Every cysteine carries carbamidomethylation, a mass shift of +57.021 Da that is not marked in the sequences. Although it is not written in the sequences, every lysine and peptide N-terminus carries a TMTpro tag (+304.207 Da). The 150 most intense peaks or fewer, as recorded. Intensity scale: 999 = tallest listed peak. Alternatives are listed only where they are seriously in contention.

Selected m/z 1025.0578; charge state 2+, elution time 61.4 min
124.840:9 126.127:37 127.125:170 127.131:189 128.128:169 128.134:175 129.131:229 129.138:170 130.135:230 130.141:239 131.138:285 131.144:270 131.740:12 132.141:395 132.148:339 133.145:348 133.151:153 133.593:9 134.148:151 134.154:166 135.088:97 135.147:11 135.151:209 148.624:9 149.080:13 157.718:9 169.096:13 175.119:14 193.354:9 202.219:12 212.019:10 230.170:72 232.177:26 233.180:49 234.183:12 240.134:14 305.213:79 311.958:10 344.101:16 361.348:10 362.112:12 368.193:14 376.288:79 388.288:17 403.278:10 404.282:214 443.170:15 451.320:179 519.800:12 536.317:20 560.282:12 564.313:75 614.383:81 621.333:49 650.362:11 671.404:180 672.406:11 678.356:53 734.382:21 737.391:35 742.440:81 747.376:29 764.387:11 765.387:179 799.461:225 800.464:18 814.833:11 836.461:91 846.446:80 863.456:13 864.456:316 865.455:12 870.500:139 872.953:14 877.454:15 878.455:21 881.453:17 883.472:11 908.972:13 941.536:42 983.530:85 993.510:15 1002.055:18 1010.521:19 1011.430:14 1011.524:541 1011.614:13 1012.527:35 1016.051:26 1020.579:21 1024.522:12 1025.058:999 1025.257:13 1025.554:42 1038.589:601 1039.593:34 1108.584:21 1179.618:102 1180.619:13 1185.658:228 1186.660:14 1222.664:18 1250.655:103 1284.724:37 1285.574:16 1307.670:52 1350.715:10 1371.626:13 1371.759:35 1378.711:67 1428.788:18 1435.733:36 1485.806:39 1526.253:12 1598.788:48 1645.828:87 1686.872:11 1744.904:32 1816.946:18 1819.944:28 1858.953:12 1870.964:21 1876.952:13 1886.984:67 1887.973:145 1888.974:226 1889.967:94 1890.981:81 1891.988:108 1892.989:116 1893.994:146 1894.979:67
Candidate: VCGGSVFPAAGAGYK
Estimated probability: 0.99
Mass error: +0.0 ppm
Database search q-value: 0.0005
Protein match: Inositol polyphosphate 1-phosphatase (Inpp1, P49442)
Precursor neutral mass: 2048.101 Da
Marked peaks:
126.127	reporter
127.125	reporter
127.131	reporter
128.128	reporter
128.134	reporter
129.131	reporter
129.138	reporter
130.135	reporter
130.141	reporter
131.138	reporter
131.144	reporter
132.141	reporter
132.148	reporter
133.145	reporter
133.151	reporter
134.148	reporter
134.154	reporter
135.147	reporter
135.151	reporter
169.096	int(PA)
240.134	int(PAA)
305.213	tag ion
362.112	int(CGGS)
368.193	int(PAAGA)
376.288	a1
404.282	b1
451.320	y1
519.800	y8++
536.317	a2
564.313	b2
614.383	y2
621.333	b3
650.362	a4
671.404	y3
672.406	y3 13C
678.356	b4
737.391	a5
742.440	y4
747.376	b5-H2O
765.387	b5
799.461	y5
800.464	y5 13C
836.461	a6
846.446	b6-H2O
864.456	b6
865.455	b6 13C
870.500	y6
941.536	y7
983.530	a7
993.510	b7-H2O
1011.524	b7
1012.527	b7 13C
1016.051	precursor-H2O++
1025.058	precursor++
1025.554	precursor++ 13C
1038.589	y8
1039.593	y8 13C
1108.584	b8
1179.618	b9
1180.619	b9 13C
1185.658	y9
1186.660	y9 13C
1222.664	a10
1250.655	b10
1284.724	y10
1307.670	b11
1350.715	a12
1371.759	y11
1378.711	b12
1428.788	y12
1435.733	b13
1485.806	y13
1598.788	b14
1645.828	y14

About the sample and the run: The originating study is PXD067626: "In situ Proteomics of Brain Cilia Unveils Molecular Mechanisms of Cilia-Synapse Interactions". Species sampled: Mus musculus. Conditions of this sample: extract: streptavidin-enriched biotinylated proteins; fraction: fraction 10. The sample was digested using trypsin. The data were collected using HCD fragmentation.